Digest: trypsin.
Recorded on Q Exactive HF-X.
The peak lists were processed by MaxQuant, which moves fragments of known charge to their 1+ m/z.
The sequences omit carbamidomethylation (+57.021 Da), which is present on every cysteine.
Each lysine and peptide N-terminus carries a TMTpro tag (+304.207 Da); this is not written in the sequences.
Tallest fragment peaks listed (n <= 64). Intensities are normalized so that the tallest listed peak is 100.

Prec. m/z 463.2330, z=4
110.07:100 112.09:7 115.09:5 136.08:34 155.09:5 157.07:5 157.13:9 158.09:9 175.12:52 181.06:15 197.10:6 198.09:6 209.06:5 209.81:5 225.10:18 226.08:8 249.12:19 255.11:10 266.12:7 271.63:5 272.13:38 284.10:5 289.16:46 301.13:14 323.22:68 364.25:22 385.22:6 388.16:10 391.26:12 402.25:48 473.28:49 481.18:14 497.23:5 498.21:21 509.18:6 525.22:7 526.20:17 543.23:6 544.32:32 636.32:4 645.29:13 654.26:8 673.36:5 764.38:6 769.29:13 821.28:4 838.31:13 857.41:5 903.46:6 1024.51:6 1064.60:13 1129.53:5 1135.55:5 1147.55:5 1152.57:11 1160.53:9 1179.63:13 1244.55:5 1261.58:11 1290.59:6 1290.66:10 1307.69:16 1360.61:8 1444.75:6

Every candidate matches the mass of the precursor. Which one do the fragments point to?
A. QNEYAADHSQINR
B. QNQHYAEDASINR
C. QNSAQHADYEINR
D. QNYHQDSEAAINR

Pick D, QNYHQDSEAAINR. Count the b and y ions that match: 3 for A, 4 for B, 3 for C and 6 for D.

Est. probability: 99%
Fragment assignments:
immonium H: 110.07
immonium R-NH3: 112.09
immonium Y: 136.08
y1-NH3: 158.09
y1: 175.12
int. HQ: 266.12
y2-NH3: 272.13
y2: 289.16
int. YH: 301.13
y3-NH3: 385.22
y3: 402.25
y4: 473.28
int. NYHQ: 543.23
y5: 544.32
b8-NH3^2: 645.29
y6: 673.36
y8-H2O: 857.41
b7-NH3: 1160.53
b9-NH3: 1360.61